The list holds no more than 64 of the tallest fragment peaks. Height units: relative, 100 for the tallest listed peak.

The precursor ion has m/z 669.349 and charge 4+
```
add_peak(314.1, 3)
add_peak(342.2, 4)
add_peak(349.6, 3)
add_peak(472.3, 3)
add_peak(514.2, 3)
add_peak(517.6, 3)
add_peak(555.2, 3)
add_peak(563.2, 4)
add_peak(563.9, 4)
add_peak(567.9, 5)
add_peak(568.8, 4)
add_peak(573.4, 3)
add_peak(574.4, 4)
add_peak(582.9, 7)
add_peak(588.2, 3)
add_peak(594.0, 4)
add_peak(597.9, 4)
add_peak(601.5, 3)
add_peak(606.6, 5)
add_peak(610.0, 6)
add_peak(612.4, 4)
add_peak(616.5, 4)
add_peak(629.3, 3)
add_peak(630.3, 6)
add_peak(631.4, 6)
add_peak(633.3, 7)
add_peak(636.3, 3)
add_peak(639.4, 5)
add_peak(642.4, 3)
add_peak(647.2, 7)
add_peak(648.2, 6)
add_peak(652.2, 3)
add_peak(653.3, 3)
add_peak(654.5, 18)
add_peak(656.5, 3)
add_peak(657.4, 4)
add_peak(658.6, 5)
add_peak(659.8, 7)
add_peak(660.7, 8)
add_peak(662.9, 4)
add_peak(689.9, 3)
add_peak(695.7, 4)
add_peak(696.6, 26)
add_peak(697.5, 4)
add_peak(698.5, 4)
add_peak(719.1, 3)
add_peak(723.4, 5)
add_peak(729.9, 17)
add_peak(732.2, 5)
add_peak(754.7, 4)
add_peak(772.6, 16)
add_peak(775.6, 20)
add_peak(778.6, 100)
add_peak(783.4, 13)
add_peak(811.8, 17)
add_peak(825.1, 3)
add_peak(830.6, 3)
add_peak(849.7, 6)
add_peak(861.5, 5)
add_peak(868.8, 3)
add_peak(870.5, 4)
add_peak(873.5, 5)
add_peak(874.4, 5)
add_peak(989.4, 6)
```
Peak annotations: 601.5 (y5), 696.6 (y12(2+)), 698.5 (y6), 775.6 (y14(2+)), 778.6 (y21(3+)), 811.8 (y22(3+))
Best candidate: AGNVFTTHTPVSAGFDRFAPELLAR (confidence 99%)
Mods: none | Share of listed intensity explained: 37% | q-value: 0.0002 | Species: Acidithiobacillus caldus | Order not fixed by the main ion series: A1-N3, F5-V11, S12-A13, G14-A19, E21-R25

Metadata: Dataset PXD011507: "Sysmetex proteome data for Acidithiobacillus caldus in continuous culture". Sample organism: Acidithiobacillus caldus. Proteins were proteolysed with trypsin. Fragmentation: CID; instrument: LTQ Orbitrap Elite. Fragment tolerance: 0.5 m/z.